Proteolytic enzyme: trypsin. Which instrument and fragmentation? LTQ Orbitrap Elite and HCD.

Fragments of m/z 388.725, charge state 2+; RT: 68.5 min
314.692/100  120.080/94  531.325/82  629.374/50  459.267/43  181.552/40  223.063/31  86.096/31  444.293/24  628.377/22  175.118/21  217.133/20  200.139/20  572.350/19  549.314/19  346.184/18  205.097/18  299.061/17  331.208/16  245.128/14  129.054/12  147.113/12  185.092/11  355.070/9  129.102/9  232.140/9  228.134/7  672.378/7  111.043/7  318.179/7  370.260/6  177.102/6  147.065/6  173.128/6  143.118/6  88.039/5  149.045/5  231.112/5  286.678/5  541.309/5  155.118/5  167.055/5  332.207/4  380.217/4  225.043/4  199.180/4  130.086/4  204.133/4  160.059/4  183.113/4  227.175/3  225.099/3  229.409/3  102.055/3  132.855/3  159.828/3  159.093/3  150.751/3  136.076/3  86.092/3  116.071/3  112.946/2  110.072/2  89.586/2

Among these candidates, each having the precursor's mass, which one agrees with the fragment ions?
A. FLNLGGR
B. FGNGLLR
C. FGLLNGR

Select C (FGLLNGR). The counts of b and y ions that match are 3 for A, 5 for B and 9 for C.

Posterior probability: 0.99
Fragment annotation:
| m/z | ion |
|---|---|
| 86.10 | imm L/I |
| 120.08 | imm F |
| 175.12 | y1+ |
| 177.10 | a2+ |
| 205.10 | b2+ |
| 232.14 | y2+ |
| 286.68 | y5++ |
| 318.18 | b3+ |
| 346.18 | y3+ |
| 459.27 | y4+ |
| 572.35 | y5+ |
| 629.37 | y6+ |